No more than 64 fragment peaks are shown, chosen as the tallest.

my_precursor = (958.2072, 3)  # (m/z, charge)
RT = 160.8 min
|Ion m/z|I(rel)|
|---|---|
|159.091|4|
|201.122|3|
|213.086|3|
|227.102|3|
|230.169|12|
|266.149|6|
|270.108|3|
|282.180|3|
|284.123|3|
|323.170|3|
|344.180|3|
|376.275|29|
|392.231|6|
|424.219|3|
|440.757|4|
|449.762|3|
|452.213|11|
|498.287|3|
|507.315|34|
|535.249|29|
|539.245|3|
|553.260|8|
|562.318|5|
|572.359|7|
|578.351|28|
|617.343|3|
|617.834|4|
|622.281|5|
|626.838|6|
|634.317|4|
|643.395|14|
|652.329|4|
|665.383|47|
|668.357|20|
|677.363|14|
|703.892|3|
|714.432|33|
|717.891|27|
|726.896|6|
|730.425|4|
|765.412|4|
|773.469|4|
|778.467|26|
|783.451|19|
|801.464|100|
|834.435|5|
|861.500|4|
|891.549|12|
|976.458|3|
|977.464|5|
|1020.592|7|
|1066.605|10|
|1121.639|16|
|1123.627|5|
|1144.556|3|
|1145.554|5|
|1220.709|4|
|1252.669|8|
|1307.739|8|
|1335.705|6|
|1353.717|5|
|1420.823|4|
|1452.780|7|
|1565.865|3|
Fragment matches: [(201.122, "internal-TV"), (230.169, "cleaved tag"), (266.149, "internal-PPA"), (323.170, "internal-PPAG"), (344.180, "internal-TEL"), (376.275, "y1"), (452.213, "internal-PPAGE"), (507.315, "y2"), (553.260, "internal-PPAGET"), (572.359, "b4"), (578.351, "y3"), (643.395, "b5"), (665.383, "y4"), (714.432, "b6"), (773.469, "a7"), (778.467, "y5"), (783.451, "b7-H2O"), (801.464, "b7"), (891.549, "y6"), (1020.592, "y7"), (1066.605, "b10"), (1121.639, "y8"), (1123.627, "b11"), (1220.709, "y9"), (1252.669, "b12"), (1307.739, "y10"), (1335.705, "b13-H2O"), (1353.717, "b13"), (1420.823, "y11"), (1452.780, "b14"), (1565.865, "b15")]
Match: (tmt)-LGTAAASPPAGETVISVTELISAMK(tmt), 99%
Calculated mass: 2871.6033 Da
Mass error: -1.2 ppm
Share of listed intensity explained: 70%
Bonds covered: 19 of 24
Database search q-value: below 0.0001
Order taken from the database: L1-A4, P8-A10

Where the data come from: The sample was obtained from Felis catus. Sample conditions: material: kidney cortex. Enzyme: trypsin. MS/MS acquired on Orbitrap Fusion Lumos.